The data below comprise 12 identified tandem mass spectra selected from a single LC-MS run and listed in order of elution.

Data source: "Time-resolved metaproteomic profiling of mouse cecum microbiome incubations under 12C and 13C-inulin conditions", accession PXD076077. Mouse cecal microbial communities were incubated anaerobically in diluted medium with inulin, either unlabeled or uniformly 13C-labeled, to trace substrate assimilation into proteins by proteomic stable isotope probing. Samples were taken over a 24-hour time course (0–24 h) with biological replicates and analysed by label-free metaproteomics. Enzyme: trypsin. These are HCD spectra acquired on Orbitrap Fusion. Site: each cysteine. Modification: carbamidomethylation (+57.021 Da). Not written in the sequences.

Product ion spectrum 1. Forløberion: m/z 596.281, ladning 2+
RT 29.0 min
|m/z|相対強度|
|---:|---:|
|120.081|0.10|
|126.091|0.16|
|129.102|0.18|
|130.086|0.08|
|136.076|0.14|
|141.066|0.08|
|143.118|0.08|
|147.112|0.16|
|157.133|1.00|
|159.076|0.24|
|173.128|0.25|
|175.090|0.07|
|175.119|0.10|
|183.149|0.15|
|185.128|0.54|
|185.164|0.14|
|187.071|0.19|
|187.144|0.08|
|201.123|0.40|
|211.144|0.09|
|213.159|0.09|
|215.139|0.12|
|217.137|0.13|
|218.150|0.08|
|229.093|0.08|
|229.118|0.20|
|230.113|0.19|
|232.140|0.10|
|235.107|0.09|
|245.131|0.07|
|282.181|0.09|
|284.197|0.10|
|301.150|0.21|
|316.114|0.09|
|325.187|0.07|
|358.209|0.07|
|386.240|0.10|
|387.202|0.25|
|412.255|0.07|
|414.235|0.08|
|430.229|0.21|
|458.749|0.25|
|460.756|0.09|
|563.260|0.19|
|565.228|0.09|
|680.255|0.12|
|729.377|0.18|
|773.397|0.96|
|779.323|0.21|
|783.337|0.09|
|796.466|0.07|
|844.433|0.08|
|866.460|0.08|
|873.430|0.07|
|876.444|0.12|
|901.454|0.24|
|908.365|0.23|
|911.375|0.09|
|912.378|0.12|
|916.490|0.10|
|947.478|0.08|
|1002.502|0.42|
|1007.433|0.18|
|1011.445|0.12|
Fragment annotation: y_1 +K = 147.112; y_5 = 565.228; y_6 +D = 680.255; y_7 +V = 779.323; y_8 +E = 908.365; y_9 +V = 1007.433; b_2 +AL = 185.128; b_3 +V = 284.197; y_1-H2O = 129.102; y_1-NH3 = 130.086; a_2 = 157.133
First choice: ALVEVDGDMDK (prob. 99%)
PTMs: none

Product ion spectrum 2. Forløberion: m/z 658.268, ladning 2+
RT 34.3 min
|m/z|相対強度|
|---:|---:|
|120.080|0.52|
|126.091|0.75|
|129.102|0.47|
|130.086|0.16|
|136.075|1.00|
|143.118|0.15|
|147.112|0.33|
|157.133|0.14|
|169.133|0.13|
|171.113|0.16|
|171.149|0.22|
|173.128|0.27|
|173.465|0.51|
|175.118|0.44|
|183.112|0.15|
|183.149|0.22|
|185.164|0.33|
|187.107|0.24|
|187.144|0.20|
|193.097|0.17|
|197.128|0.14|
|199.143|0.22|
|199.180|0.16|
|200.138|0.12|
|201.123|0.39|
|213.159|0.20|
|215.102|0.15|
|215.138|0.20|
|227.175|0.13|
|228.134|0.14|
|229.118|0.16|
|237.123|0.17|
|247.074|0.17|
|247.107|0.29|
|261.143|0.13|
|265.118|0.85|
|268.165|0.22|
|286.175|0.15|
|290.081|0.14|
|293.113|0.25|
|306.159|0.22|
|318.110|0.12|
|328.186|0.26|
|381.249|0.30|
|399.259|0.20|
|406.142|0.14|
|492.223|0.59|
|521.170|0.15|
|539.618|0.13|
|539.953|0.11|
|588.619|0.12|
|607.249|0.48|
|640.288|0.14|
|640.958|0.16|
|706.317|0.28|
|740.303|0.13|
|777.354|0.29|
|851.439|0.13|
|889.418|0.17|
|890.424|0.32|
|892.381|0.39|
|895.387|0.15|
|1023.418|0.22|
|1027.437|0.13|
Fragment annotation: y_1 +R = 175.118; y_2 +M = 306.159; y_4 +GE = 492.223; y_5 +D = 607.249; y_6 +V = 706.317; y_7 +A = 777.354; y_8 +D = 892.381; y_9 +M = 1023.418; b_2 +EY = 293.113; b_3-H2O = 406.142; b_4-H2O = 521.170; a_2 = 265.118; internal MDA = 318.110; immonium Y = 136.075
First choice: EYMDAVDGEMR (prob. 99%)
PTMs: none

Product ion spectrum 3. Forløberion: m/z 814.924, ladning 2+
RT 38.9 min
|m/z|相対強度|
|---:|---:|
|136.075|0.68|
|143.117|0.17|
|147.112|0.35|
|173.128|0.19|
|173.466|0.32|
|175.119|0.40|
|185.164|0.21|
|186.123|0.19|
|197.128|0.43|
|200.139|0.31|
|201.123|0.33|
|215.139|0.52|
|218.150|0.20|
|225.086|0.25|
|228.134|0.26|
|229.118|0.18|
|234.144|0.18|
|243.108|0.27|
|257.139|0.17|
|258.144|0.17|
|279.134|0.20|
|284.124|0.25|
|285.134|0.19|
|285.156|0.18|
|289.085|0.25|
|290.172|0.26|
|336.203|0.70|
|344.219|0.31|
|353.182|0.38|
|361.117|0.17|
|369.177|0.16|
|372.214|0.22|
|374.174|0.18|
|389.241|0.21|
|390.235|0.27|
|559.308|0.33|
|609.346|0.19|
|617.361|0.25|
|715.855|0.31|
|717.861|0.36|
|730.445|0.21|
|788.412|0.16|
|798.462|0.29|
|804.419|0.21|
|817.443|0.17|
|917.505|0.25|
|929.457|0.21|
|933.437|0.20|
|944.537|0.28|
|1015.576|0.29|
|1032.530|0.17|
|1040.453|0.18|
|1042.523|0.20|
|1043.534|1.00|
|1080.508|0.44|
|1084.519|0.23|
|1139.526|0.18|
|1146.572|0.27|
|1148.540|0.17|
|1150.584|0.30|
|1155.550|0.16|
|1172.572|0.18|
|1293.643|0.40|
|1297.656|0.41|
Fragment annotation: y_1 +R = 175.119; y_7 = 804.419; y_8 +L = 917.505; y_9 +D = 1032.530; y_10 +N = 1146.572; y_11 +F = 1293.643; y_12++ +H = 715.855; b_3 +VVH = 336.203; b_10-H2O = 1150.584
First choice: VVHFNDLTIETANR (prob. 99%)
PTMs: none

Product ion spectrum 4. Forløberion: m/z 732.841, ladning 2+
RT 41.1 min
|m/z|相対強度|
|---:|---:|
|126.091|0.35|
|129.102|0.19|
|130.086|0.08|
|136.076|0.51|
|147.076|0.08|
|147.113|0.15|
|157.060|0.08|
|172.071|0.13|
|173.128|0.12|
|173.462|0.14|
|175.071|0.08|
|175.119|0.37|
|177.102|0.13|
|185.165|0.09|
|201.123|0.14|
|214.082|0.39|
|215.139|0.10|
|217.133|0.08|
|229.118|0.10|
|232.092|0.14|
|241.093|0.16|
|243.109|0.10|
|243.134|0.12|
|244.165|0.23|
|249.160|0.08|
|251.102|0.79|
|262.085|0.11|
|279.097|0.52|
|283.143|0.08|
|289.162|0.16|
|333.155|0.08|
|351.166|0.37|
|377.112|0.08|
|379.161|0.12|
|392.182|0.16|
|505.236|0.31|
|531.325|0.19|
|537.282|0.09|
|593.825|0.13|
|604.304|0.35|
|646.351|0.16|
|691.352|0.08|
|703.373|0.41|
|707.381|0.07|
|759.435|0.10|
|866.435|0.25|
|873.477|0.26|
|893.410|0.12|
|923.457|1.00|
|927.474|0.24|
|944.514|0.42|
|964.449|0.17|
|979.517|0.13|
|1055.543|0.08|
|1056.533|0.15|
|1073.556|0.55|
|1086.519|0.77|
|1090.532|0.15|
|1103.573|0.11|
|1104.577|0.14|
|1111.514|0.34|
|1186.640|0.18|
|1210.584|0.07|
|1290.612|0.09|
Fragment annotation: y_1 +R = 175.119; y_2 +N = 289.162; y_4 +SE = 505.236; y_5 +V = 604.304; y_6 +V = 703.373; y_7 +Y = 866.435; y_8 +G = 923.457; y_9 +Y = 1086.519; y_11 +GF = 1290.612; b_2 +SS = 175.071; b_3 +G = 232.092; b_4 +F = 379.161; b_2-H2O = 157.060; b_3-H2O = 214.082; a_2 = 147.076; a_4 = 351.166; immonium Y = 136.076
First choice: SSGFYGYVVSENR (prob. 99%)
PTMs: none

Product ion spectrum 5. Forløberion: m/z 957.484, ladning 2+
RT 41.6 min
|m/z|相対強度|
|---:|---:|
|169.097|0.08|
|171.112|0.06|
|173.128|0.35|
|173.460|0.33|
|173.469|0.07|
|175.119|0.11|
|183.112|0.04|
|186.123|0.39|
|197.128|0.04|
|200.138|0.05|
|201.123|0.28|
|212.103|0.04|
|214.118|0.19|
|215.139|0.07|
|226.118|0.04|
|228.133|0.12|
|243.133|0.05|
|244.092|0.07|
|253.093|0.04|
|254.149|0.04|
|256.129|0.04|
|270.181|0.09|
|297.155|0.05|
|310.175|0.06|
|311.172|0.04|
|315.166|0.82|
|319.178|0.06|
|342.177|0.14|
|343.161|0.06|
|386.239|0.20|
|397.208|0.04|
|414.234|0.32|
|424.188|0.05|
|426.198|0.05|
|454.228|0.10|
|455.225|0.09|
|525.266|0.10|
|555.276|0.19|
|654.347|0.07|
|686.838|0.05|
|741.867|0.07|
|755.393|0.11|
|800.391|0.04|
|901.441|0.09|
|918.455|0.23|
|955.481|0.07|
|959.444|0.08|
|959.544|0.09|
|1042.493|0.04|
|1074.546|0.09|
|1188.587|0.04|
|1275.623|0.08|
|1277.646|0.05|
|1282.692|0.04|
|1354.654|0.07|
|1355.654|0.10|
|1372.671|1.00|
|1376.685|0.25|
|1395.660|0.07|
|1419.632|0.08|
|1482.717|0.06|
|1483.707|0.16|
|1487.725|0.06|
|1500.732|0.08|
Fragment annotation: y_2 +YK = 310.175; y_3 +S = 397.208; y_4 +G = 454.228; y_5 +T = 555.276; y_6 +V = 654.347; y_7 +T = 755.393; y_8 +Y = 918.455; y_10 +GV = 1074.546; y_11 +N = 1188.587; y_12 +S = 1275.623; y_13 +P = 1372.671; y_13++ = 686.838; y_14 +Q = 1500.732; b_2 +SI = 201.123; b_3 +N = 315.166; b_4 +V = 414.234; y_13-H2O = 1354.654; y_13-NH3 = 1355.654; y_14-H2O = 1482.717; y_14-NH3 = 1483.707; y_14-H2O++ = 741.867; b_2-H2O = 183.112; b_3-H2O = 297.155; b_5-NH3 = 525.266; a_2 = 173.128; a_4 = 386.239; internal NV-CO = 186.123; internal IN-CO = 200.138; internal NV = 214.118; internal QP = 226.118; internal IN = 228.133; internal NVQ = 342.177; internal PSNGV = 455.225
First choice: SINVQPSNGVYTVTGSYK (prob. 99%)
PTMs: none

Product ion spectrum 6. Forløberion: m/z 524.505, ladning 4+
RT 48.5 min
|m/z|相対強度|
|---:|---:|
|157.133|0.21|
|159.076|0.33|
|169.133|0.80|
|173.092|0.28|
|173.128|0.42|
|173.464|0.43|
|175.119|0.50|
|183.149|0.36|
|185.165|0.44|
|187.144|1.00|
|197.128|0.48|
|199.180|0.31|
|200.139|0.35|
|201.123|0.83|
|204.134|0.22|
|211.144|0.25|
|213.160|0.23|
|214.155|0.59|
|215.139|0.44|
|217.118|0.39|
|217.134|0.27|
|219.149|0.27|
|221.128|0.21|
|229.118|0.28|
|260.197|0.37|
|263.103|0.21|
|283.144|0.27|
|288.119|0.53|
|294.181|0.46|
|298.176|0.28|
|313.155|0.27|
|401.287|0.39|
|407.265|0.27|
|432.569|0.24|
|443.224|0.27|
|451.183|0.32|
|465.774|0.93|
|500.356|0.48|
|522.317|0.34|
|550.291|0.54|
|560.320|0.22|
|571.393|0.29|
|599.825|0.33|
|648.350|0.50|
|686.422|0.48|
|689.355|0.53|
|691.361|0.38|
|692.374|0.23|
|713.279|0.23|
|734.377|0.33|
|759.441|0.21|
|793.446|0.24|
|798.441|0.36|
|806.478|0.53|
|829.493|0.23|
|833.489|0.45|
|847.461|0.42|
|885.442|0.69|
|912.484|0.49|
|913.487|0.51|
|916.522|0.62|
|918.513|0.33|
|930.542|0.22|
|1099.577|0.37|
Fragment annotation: y_2 +LK = 260.197; y_4 +HY = 560.320; y_5 +M = 691.361; y_7 +GH = 885.442; y_7++ = 443.224; y_9 +TI = 1099.577; y_9++ = 550.291; y_10++ +V = 599.825; y_11++ +P = 648.350; y_11+++ = 432.569; b_2 +TG = 159.076; b_3 +E = 288.119; b_4 +Y = 451.183; b_6 +FD = 713.279; internal PVT = 298.176
First choice: TGEYFDSPVTIGHMHYLK (prob. 99%)
PTMs: none

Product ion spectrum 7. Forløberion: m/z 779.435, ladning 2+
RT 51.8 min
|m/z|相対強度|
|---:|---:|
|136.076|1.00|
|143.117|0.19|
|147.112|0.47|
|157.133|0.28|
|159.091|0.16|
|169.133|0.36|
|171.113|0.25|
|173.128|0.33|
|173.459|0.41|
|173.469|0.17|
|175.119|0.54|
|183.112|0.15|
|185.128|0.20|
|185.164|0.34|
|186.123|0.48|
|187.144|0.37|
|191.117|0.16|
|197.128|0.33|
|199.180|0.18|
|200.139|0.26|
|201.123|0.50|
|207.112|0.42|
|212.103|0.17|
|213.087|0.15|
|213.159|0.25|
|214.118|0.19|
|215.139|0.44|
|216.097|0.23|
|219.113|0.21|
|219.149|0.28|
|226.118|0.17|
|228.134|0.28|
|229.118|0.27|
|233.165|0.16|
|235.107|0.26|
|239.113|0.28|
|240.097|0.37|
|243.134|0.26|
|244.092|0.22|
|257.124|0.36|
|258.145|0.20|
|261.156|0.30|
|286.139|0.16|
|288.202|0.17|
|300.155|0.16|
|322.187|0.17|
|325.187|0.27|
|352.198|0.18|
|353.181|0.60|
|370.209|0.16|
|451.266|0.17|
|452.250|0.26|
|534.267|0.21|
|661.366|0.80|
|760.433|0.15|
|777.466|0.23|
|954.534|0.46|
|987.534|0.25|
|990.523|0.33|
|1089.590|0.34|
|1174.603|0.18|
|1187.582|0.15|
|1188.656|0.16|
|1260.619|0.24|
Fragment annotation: y_1 +K = 147.112; y_2 +N = 261.156; y_6 = 661.366; y_7 +V = 760.433; y_9 +TE = 990.523; y_10 +V = 1089.590; y_11 +V = 1188.656; b_2 +QQ = 257.124; b_3 +I = 370.209; b_2-H2O = 239.113; b_2-NH3 = 240.097; b_3-H2O = 352.198; b_3-NH3 = 353.181; b_4-H2O = 451.266; b_4-NH3 = 452.250
First choice: QQIVVTEVPFGVNK (prob. 99%)
PTMs: none

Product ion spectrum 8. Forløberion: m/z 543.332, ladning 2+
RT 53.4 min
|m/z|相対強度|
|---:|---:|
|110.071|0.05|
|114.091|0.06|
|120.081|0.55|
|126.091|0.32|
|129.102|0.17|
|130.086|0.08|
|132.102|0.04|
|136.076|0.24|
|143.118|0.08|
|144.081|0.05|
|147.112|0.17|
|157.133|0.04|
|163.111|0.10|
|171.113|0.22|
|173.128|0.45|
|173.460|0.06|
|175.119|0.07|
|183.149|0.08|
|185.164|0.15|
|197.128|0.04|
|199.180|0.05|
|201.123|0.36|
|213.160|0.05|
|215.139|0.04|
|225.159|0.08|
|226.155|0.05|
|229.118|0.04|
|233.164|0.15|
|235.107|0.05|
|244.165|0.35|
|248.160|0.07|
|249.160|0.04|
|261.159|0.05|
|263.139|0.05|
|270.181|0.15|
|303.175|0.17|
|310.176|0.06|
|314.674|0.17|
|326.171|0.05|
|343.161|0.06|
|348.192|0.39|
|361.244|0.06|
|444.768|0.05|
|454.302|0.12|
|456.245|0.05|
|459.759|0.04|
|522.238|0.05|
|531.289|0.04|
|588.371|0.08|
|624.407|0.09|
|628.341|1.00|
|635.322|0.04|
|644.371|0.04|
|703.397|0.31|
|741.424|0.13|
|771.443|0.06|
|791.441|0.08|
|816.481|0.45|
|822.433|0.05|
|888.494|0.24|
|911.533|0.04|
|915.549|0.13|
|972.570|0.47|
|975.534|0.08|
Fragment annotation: y_1 +K = 147.112; y_2 +T = 248.160; y_3 +L = 361.244; y_5 +NL = 588.371; y_6 +D = 703.397; y_7 +I = 816.481; y_8 +V = 915.549; y_9 +G = 972.570; b_2 +IG = 171.113; b_3 +V = 270.181; y_1-H2O = 129.102; y_1-NH3 = 130.086; a_2 = 143.118; internal IDN = 343.161; internal IDNL = 456.245
First choice: IGVIDNLLTK (prob. 99%)
PTMs: none

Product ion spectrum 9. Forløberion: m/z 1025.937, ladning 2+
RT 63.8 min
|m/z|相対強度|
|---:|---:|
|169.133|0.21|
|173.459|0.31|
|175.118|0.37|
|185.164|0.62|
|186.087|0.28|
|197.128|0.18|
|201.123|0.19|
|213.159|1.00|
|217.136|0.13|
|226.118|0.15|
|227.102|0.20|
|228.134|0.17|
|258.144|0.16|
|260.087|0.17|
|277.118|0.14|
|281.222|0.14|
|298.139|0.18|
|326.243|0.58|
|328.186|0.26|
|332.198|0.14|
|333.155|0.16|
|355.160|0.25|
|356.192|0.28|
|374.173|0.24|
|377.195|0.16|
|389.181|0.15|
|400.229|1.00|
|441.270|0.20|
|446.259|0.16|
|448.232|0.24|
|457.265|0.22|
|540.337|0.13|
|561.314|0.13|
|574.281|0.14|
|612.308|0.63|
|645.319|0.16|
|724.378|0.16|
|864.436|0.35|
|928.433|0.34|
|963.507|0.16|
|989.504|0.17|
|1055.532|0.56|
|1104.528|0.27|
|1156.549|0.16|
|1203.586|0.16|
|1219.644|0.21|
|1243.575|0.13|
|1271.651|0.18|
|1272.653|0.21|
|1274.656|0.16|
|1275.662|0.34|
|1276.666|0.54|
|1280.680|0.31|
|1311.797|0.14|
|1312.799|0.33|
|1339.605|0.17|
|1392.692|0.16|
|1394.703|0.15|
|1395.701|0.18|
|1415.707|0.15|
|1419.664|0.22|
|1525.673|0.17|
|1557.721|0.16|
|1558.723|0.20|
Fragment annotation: y_1 +R = 175.118; y_3 +MA = 377.195; y_4 +A = 448.232; y_5 +L = 561.314; y_6 +Y = 724.378; y_8 +GM[Oxidation] = 928.433; y_10 +EV = 1156.549; y_11 +S = 1243.575; b_2 +AN = 186.087; b_3 +F = 333.155; y_8-CH4SO = 864.436; y_9-CH4SO = 963.507; y_12-CH4SO = 1339.605; y_14-CH4SO = 1525.673
First choice: ANFEGECSEVGM[Oxidation]YLAMAR (prob. 90%)
PTMs: oxidation on M12

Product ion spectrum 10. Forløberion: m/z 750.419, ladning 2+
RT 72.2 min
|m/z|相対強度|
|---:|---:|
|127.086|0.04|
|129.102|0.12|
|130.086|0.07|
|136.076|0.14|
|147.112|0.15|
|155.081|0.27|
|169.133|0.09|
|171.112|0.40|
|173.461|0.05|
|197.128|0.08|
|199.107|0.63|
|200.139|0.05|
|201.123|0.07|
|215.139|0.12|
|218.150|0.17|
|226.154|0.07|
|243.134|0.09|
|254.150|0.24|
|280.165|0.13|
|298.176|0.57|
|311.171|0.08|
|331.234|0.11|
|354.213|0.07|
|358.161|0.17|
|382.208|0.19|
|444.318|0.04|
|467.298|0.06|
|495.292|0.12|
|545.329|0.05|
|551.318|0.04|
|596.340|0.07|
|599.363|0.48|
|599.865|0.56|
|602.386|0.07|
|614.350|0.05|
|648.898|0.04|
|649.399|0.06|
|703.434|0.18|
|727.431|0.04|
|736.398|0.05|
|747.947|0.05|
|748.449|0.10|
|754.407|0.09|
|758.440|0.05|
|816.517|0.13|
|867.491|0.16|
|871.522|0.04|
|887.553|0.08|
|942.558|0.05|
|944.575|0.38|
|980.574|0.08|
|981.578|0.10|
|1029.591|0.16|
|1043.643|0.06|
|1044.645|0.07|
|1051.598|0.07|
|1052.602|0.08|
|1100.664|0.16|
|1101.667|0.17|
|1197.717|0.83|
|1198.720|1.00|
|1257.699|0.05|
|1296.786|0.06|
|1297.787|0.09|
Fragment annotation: y_1 +K = 147.112; y_5 = 545.329; y_7 +NV = 758.440; y_8 +L = 871.522; y_9 +A = 942.558; y_10 +S = 1029.591; y_12 +DI = 1257.699; b_2 +LE = 243.134; b_3 +D = 358.161; y_1-H2O = 129.102; y_1-NH3 = 130.086; a_2 = 215.139
First choice: LEDISALNVGDLIK (prob. 90%)
PTMs: none

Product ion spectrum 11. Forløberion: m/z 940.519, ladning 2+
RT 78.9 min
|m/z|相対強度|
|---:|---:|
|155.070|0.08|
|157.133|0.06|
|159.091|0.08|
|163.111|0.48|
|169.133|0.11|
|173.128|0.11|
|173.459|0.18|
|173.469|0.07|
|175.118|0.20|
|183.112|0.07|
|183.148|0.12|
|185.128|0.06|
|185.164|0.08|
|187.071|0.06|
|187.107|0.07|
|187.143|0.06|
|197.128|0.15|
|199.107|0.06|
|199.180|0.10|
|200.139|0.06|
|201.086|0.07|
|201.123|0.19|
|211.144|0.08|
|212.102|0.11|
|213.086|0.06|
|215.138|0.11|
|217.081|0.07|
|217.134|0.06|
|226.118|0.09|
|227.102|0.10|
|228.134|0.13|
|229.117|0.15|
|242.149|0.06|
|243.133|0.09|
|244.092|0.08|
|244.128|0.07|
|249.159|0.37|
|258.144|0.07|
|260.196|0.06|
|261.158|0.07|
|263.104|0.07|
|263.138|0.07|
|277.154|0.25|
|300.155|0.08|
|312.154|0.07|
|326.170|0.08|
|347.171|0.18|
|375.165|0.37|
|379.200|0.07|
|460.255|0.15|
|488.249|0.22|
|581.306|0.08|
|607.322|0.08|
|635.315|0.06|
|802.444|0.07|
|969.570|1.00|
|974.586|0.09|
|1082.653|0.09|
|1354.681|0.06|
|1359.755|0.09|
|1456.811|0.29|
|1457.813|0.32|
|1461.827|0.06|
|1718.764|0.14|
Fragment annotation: y_1 +R = 175.118; y_9 = 969.570; y_10 +I = 1082.653; y_13 +GGY = 1359.755; y_14 +P = 1456.811; y_15++ +F = 802.444; b_2 +YI = 277.154; b_6 = 635.315; a_2 = 249.159; a_6 = 607.322; internal PGG = 212.102; internal PGGY = 375.165; internal PGGYI = 488.249; y_14 iso1 = 1457.813
First choice: YIFPGGYIPGLVEIVSR (prob. 90%)
PTMs: none

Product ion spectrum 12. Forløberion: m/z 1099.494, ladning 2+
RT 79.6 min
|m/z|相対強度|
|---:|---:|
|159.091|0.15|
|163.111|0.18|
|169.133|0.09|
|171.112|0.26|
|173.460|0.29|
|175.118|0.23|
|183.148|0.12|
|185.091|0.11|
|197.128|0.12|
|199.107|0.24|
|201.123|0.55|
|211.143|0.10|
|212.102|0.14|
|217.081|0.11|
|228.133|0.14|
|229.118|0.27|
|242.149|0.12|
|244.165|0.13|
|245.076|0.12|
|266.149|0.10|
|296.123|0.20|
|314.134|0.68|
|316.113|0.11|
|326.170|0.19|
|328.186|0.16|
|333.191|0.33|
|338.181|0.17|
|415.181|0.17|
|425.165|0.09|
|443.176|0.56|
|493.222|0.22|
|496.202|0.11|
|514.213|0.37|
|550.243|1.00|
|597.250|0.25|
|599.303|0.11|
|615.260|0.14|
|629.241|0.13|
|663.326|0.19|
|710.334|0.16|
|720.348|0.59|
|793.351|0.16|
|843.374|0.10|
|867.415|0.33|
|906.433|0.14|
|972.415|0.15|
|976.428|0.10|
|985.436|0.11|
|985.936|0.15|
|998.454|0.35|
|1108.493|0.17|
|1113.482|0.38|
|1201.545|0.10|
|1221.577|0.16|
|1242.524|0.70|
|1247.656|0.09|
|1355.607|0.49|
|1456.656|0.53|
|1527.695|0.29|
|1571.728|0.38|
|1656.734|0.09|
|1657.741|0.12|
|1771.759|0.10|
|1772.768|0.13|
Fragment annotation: y_2 +WK = 333.191; y_3 +C = 493.222; y_4 +G = 550.243; y_5 +I = 663.326; y_6 +G = 720.348; y_7 +F = 867.415; y_8 +M = 998.454; y_9 +D = 1113.482; y_10 +E = 1242.524; y_11 +L = 1355.607; y_12 +T = 1456.656; y_13 +A = 1527.695; y_14 +E = 1656.734; y_15 +D = 1771.759; y_17++ +PT = 985.436; b_2 +DI = 229.118; b_3 +P = 326.170; b_8 = 843.374; y_17-H2O++ = 976.428; a_2 = 201.123; internal GI = 171.112; internal IP-CO = 183.148; internal PT = 199.107; internal IP = 211.143; internal TD = 217.081; internal GIG = 228.133; internal DE = 245.076; internal PTD-H2O = 296.123; internal PTD = 314.134; internal DEA = 316.113; internal PTDE = 443.176; internal PTDEA = 514.213; internal PTDEAT = 615.260; immonium W = 159.091; y_17++ iso1 = 985.936; y_14 iso1 = 1657.741; y_15 iso1 = 1772.768
First choice: DIPTDEATLEDMFGIGCWK (prob. 99%)
PTMs: only the fixed ones